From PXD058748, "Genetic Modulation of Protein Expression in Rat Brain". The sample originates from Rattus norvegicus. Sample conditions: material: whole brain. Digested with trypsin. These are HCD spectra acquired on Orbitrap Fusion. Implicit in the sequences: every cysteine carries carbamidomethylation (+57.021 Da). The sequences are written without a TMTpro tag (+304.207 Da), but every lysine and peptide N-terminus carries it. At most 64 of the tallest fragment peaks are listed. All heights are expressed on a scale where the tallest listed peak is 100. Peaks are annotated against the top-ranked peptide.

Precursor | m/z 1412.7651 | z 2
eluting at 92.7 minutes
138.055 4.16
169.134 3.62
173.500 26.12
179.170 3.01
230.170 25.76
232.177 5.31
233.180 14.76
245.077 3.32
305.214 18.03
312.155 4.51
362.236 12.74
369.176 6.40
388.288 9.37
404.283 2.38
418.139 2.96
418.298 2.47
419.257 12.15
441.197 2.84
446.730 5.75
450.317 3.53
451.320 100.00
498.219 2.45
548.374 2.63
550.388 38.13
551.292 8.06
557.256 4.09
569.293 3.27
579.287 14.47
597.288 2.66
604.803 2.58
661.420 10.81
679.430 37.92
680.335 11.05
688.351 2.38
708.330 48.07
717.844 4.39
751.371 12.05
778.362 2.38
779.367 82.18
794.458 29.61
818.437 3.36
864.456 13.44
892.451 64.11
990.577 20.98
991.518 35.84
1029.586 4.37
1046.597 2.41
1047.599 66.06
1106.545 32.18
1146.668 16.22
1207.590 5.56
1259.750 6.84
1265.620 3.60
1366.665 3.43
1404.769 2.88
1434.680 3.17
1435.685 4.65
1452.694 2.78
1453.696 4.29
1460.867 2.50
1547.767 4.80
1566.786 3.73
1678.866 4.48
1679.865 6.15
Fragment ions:
ion	m/z
y1+ +K	451.320
y2+ +V	550.388
y3+ +E	679.430
y4+ +D	794.458
y6+ +PV	990.577
y7+ +G	1047.599
y8+ +V	1146.668
y9+ +L	1259.750
b1+ +G	362.236
b2+ +G	419.257
b3+ +C	579.287
b4+ +E	708.330
b5+ +A	779.367
b6+ +I	892.451
b7+ +V	991.518
b8+ +D	1106.545
b9+ +T	1207.590
b12+ +GTS	1452.694
b14+ +LL	1678.866
y3-H2O+	661.420
y7-H2O+	1029.586
b12-H2O+	1434.680
b13-H2O+	1547.767
a3+	551.292
a4+	680.335
a5+	751.371
a6+	864.456
int. DE	245.077
int. PVD	312.155
int. GPVD	369.176
int. GCEA	418.139
int. PVDE	441.197
cleaved tag	305.214
b12-H2O+ isotope	1435.685
b12+ isotope	1453.696
b14+ isotope	1679.865
ID: GGCEAIVDTGTSLLVGPVDEVK
Probability correct: 99%
Modifications: only the fixed ones
Elemental formula: C110[13C]14H208N26[15N]4O41S
Precursor error: -1.0 ppm
Explained intensity: 83%
Bonds covered: 18 of 21
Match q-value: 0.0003
From protein: Cathepsin D (Ctsd, P24268)
Location: 283-304
Species: Rattus norvegicus
Observed mass: 2823.516 Da
Residues the ladder does not order: G10-S12, P17-V18